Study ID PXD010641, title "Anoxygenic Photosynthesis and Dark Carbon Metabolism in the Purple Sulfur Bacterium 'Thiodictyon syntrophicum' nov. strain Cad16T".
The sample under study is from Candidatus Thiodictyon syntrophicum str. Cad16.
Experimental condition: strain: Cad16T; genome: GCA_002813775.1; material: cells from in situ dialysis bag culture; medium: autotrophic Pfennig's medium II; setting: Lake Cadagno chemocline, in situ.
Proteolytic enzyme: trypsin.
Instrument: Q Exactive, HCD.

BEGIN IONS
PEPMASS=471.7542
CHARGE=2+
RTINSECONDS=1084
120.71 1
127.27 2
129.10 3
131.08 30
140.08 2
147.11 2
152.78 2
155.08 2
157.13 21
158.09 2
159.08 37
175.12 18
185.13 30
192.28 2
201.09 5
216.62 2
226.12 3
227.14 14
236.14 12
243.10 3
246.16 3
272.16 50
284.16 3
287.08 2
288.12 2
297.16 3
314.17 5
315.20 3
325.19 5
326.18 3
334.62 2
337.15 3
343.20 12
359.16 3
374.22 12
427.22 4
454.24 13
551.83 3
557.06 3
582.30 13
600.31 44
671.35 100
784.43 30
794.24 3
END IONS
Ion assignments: y1 = 175.12, y2 = 246.16, y4 = 374.22, y5^2+ = 236.14, y6 = 600.31, y7 = 671.35, y8 = 784.43, b2 = 159.08, b3 = 272.16, b4 = 343.20, y1-NH3 = 158.09, y5-NH3 = 454.24, y6-H2O = 582.30, b4-H2O = 325.19, a2 = 131.08, a4 = 315.20, int PG = 155.08, int AL-CO = 157.13, int AL = 185.13, int AE = 201.09, int PGA = 226.12, int PGAA = 297.16, int LAE = 314.17
Possible sequences:
#1 SALAEPGAAR - 99%
Molecular formula: C39H67N13O14 | Calculated mass: 941.4930 Da | Share of listed intensity explained: 88% | Bonds covered: 7 of 9 | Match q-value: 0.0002 | Protein match: 4-hydroxy-4-methyl-2-oxoglutarate aldolase (THSYN_01095, A0A2K8U2P8)